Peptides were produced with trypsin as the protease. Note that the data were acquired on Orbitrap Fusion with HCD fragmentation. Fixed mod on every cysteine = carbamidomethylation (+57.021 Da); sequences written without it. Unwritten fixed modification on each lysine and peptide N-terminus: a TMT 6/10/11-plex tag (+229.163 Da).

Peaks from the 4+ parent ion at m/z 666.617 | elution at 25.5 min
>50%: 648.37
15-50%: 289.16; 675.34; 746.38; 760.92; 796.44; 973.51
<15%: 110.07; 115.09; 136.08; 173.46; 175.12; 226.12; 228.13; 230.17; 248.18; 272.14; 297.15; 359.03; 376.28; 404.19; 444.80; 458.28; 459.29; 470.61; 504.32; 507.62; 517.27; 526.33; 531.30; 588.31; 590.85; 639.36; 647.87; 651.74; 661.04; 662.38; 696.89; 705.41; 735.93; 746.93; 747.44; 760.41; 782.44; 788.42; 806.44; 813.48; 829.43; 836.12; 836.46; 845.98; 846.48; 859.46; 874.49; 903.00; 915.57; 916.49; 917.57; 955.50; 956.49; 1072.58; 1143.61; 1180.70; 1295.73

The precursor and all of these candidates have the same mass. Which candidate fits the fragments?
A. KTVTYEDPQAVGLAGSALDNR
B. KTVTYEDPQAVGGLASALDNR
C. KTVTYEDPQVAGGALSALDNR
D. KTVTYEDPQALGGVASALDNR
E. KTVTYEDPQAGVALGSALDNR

Candidate B, KTVTYEDPQAVGGLASALDNR.

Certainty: 99%
Fragment matches: 136.08 is imm(Y); 175.12 is y1; 226.12 is internal-PQ; 228.13 is internal-AVG; 230.17 is cleaved tag; 272.14 is y2-NH3; 289.16 is y2; 297.15 is internal-PQA; 404.19 is y3; 444.80 is b4²⁺; 517.27 is y4; 526.33 is b5²⁺; 588.31 is y5; 590.85 is b6²⁺; 639.36 is b7-H2O²⁺; 648.37 is b7²⁺; 675.34 is y6; 696.89 is b8²⁺; 746.38 is y7; 760.92 is b9²⁺; 796.44 is b10²⁺; 845.98 is b11²⁺; 846.48 is b11²⁺ isotope; 859.46 is y8; 874.49 is b12²⁺; 903.00 is b13²⁺; 916.49 is y9; 955.50 is y10-H2O; 956.49 is y10-NH3; 973.51 is y10; 1072.58 is y11; 1143.61 is y12; 1180.70 is b6; 1295.73 is b7